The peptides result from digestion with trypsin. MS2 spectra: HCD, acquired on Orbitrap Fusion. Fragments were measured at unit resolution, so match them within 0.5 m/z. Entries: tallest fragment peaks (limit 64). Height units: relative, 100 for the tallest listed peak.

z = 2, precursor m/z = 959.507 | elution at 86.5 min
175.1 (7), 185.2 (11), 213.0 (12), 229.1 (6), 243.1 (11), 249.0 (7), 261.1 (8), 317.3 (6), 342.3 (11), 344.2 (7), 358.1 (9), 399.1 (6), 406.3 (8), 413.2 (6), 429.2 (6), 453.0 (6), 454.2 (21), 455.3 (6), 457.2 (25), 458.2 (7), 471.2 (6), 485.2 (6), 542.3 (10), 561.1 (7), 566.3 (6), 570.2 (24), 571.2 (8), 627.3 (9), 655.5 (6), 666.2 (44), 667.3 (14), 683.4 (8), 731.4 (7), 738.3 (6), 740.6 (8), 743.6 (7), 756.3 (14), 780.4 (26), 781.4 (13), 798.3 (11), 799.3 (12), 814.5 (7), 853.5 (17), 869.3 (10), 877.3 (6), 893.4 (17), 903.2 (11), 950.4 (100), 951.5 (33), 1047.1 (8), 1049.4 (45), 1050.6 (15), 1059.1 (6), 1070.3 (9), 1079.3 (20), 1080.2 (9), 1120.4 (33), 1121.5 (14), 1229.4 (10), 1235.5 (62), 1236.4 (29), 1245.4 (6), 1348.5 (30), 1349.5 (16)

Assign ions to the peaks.
y1 +R: 175.1
y4 +HAA: 454.2
y6 +PD: 666.2
y8 +LN: 893.4
y10 +VG: 1049.4
y11 +A: 1120.4
y12 +D: 1235.5
y13 +L: 1348.5
y14++ +L: 731.4
y16++ +ED: 853.5
y17++ +V: 903.2
b2 +IV: 213.0
b4 +ED: 457.2
b5 +L: 570.2
b6 +L: 683.4
b7 +D: 798.3
b8 +A: 869.3
y2-NH3: 229.1
a2: 185.2
a4: 429.2
a5: 542.3
b7-H2O or y7: 780.4
y4 isotope: 455.3
b4 isotope: 458.2
b5 isotope: 571.2
y6 isotope: 667.3
y10 isotope: 1050.6
y11 isotope: 1121.5
y12 isotope: 1236.4

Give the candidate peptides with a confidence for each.
IVEDLLDAVGLNPDHAAR
Confidence in the match: 99%
Competing matches: none in contention

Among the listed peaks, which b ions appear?
b2, b4, b5, b6, b7 and b8.